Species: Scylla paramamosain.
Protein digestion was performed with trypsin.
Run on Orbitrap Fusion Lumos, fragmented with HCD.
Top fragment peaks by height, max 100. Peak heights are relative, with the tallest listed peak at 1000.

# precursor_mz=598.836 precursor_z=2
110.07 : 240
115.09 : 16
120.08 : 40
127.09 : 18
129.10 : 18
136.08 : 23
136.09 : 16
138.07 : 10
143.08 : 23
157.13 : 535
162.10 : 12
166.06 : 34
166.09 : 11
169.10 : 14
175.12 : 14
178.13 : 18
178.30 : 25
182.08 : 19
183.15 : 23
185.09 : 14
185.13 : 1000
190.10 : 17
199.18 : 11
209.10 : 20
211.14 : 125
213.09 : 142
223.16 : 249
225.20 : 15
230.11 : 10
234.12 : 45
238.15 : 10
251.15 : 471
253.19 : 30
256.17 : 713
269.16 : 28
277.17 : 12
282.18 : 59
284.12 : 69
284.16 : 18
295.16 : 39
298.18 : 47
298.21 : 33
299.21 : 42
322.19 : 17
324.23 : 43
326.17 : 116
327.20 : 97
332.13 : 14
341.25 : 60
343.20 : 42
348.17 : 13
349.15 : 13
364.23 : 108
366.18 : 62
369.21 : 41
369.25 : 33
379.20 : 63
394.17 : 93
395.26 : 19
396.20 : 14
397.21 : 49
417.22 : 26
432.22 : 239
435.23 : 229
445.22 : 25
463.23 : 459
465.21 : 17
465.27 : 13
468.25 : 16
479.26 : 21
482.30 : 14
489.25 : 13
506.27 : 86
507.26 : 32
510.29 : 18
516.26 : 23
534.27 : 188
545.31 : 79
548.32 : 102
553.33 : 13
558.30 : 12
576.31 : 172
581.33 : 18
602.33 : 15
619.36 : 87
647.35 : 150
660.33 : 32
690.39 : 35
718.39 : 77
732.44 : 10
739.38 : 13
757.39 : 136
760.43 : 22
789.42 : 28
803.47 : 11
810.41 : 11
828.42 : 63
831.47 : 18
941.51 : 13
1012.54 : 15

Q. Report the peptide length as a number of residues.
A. 11 residues in total.

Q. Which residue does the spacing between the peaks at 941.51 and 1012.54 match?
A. The gap amounts to 71.03; the matching residue is alanine (A) at residue mass 71.04.

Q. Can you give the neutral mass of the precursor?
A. Result 1195.657 Da; calc: (m/z − 1.00728) × 2.

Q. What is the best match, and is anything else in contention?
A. LAALAPDIHIY (very high)

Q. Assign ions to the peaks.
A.
- 185.13: b2
- 256.17: b3
- 157.13: a2
- 251.15: int. IH
- 463.23: int. PDIH
- 223.16: int. IH-CO
- 110.07: Imm-H
- 432.22: y3
- 576.31: int. PDIHI
- 213.09: int. PD
- 757.39: y6
- 326.17: int. PDI
- 364.23: int. IHI
- 327.20: int. AALA
- 545.31: y4
- 284.12: int. APD
- 828.42: y7
- 379.20: y6++
- 366.18: int. DIH
- 341.25: a4
- 282.18: int. LAP
- 397.21: int. LAPD
- 295.16: y2
- 369.25: b4
- 660.33: y5
- 143.08: int. AA
- 136.08: Imm-Y
- 479.26: int. DIHI
- 182.08: y1
- 115.09: int. AA-CO
- 1012.54: y9
- 169.10: int. AP
- 185.09: int. PD-CO
- 739.38: y6-H2O
- 941.51: y8
- 810.41: y7-H2O
- 238.15: b3-H2O

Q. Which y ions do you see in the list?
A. y1, y2, y3, y4, y5, y6, y7, y8 and y9.

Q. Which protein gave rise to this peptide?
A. Uncharacterized protein (O3P69_013675, A0AAW0SPC9), residues 43 to 53.

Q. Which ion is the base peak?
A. The annotation at m/z 185.13 is b2, which stands for the first 2 residues (LA), charge 1+.

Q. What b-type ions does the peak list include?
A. b2, b3 and b4.